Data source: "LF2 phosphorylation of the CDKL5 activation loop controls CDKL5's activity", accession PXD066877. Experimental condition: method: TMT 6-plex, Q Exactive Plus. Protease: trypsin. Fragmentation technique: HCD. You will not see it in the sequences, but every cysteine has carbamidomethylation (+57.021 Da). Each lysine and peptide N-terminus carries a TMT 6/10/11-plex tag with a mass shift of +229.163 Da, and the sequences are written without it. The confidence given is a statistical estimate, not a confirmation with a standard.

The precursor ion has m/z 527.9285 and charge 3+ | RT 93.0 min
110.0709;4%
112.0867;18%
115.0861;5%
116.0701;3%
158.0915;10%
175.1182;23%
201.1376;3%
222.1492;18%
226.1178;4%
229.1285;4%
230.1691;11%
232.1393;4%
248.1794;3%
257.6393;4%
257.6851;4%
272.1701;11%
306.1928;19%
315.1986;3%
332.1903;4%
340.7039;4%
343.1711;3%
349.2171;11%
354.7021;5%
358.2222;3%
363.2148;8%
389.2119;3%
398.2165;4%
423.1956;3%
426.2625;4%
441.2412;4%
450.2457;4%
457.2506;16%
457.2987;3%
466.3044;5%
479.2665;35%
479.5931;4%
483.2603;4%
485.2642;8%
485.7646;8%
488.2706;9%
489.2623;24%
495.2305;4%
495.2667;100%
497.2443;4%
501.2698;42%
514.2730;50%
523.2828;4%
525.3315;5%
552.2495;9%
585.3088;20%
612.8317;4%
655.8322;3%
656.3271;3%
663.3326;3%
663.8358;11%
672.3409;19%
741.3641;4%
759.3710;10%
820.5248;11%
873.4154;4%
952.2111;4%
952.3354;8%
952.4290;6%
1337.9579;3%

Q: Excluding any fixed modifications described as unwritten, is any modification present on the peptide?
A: Yes, modified as follows: phosphorylation on S4.

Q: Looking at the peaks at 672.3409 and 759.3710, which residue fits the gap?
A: Between the peaks lies a gap of 87.0301, matching serine (S), for which the residue mass is 87.0320.

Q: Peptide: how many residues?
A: Residue count: 13.

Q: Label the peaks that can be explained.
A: 112.0867 (imm(R-NH3)), 158.0915 (y1-NH3), 175.1182 (y1), 222.1492 (b2(2+)), 226.1178 (int. PQ), 229.1285 (y4(2+)), 230.1691 (intact tag), 232.1393 (y2), 257.6393 (y5(2+)), 306.1928 (b4-H3PO4(2+)), 343.1711 (y3-NH3), 363.2148 (b5-H3PO4(2+)), 426.2625 (b2-NH3), 450.2457 (b7-H3PO4(2+)), 457.2506 (y4), 485.7646 (b8-H3PO4(2+)), 495.2667 (prec-H3PO4(3+)), 497.2443 (y5-NH3), 514.2730 (y5), 525.3315 (b3-NH3), 585.3088 (y6), 672.3409 (y7), 741.3641 (y8-H2O), 759.3710 (y8), 873.4154 (y9)

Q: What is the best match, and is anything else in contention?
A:
* GRVS[Phospho]NSSAGPQGR (0.99)

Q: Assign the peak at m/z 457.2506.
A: m/z 457.2506: y4, the last 4 residues (PQGR), charge 1+.

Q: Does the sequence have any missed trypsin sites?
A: 1; cleavage was missed after R2.

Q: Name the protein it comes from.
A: Presenilin (CHLRE_02g078858v5, A0A2K3E0E4), residues 499 to 511.

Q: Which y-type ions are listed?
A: y1, y2, y4, y5, y6, y7, y8 and y9.